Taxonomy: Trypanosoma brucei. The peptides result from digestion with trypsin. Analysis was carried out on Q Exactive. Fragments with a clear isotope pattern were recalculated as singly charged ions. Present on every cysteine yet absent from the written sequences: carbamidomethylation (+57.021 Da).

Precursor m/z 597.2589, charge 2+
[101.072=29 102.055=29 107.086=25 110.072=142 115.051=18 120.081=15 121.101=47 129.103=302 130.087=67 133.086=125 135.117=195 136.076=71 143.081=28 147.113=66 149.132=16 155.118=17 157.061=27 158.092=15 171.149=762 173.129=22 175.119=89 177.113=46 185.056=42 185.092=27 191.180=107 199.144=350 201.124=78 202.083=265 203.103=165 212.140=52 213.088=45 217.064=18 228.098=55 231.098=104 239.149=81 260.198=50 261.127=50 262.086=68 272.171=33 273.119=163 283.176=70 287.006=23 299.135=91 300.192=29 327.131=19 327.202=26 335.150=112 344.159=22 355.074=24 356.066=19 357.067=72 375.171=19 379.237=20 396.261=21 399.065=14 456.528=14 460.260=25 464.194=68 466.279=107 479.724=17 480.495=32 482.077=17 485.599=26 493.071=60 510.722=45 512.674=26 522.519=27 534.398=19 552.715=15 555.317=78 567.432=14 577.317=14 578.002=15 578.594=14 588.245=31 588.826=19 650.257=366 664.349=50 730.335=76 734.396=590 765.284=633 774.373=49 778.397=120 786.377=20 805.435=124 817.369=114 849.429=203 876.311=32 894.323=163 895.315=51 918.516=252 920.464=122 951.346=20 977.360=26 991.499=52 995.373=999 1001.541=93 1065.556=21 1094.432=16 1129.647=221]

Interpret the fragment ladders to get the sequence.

The precursor at m/z 597.2589 with charge 2+ has a neutral mass of 1192.503 Da.

y ions: C-terminus first, starting mass water plus a proton (19.018):
y1 175.119: +156.101 = R
y2 335.150: +160.031 = C(+57.02)
y3 464.194: +129.044 = E
y 650.257: +186.063 = maybe W, or A + D, or E + G; order not shown
y 765.284: +115.027 = a mass that would fit D
y 894.323: +129.039 = E
y 995.373: +101.050 = T
Intact peptide (MH+) less the final y ion: 198.14 = a mass that would fit V + V

b fragments, read from the N-terminus, starting with one proton (1.007):
b2 199.144: +198.137 = a mass that would fit V + V
b3 300.192: +101.048 = T

Together the steps give (198.137 Da)TE(115.027 Da)(186.063 Da)ECR, with each open stretch written as its mass.

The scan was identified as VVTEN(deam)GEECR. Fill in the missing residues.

VV accounts for the 198.137 gap (calc. 198.137).
N(deam) accounts for the 115.027 gap (calc. 115.027).
GE accounts for the 186.063 gap (calc. 186.064).
Peptide mass: 1192.503 Da (calculated).

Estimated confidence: 99%
Annotated peaks:
995.373  y8
171.149  a2
765.284  y6
650.257  y5
199.144  b2
894.323  y7
335.150  y2
175.119  y1
464.194  y3
876.311  y7-H2O
102.055  imm(E)
300.192  b3
977.360  y8-H2O
158.092  y1-NH3